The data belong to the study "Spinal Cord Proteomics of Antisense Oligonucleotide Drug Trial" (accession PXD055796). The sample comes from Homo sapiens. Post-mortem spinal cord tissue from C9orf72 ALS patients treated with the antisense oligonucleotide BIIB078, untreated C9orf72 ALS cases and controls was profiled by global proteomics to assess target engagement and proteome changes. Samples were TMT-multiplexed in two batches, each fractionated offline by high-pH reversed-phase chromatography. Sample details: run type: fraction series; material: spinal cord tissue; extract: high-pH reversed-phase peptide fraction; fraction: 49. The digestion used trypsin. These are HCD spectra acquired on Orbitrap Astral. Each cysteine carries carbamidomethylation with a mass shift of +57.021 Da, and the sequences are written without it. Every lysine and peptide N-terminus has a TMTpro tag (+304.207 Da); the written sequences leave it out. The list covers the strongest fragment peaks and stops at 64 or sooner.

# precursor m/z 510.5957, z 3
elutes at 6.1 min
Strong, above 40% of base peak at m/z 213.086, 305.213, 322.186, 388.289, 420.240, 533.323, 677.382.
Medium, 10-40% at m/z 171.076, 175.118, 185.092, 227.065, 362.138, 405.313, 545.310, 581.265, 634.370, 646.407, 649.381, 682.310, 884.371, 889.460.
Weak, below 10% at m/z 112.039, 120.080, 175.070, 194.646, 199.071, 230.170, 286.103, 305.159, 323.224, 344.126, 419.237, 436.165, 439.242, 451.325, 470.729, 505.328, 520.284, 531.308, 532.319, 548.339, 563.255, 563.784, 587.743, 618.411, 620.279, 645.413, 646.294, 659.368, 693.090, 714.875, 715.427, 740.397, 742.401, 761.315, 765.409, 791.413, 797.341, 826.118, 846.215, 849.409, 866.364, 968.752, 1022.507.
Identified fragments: y1+ +R (175.12), y2+ +F (322.19), y5+ +SGD (581.27), y6+ +T (682.31), y7+ +D (797.34), y8+ +S (884.37), b1+ +D (420.24), b2+ +I (533.32), b3+ +I (646.41), y2-NH3+ (305.16), y5-H2O+ (563.26), y8-H2O+ (866.36), b4-H2O+ (715.43), a2+ (505.33), a3+ (618.41), Imm-F (120.08), tag ion (305.21)
Sequence: DIISDTSGDFR [99%]
Modifications: only the fixed ones | Formula: C59[13C]7H105N15[15N]2O24 | Backbone bonds with an ion: 8 of 10 | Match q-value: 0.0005 | Residues the ladder does not order: S7-D9